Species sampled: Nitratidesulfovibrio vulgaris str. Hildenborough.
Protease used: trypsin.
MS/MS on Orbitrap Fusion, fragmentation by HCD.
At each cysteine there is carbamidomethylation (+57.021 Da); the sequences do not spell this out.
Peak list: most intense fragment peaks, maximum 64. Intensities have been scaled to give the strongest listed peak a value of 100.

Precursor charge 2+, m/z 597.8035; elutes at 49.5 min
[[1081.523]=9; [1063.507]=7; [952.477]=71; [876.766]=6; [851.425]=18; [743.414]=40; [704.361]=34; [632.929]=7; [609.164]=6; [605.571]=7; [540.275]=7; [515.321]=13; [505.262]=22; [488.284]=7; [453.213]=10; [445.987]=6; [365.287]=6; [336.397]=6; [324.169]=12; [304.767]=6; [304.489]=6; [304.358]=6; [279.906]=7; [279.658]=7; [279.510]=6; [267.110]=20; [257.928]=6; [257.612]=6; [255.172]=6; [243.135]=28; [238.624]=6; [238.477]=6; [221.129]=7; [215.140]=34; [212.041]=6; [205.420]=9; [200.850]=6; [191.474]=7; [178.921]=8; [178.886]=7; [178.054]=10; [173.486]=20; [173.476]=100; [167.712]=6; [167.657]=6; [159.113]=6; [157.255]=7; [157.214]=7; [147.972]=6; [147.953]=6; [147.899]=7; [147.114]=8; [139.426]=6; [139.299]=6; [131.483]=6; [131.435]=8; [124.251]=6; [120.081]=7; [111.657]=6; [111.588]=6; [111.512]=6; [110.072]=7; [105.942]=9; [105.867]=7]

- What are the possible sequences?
  #1 LETFTDELAR [0.99]

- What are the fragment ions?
  120.081 [Imm-F], 215.140 [a(2)], 243.135 [b(2)], 488.284 [y(4)], 704.361 [y(6)], 851.425 [y(7)], 952.477 [y(8)], 1063.507 [y(9)-18], 1081.523 [y(9)]
Likely co-fragmented peptide: SVHEPMPTGIK (2+, m/z 598.31): 147.114 [y(1)], 324.169 [b(3)], 453.213 [b(4)], 515.321 [y(5)], 743.414 [y(7)]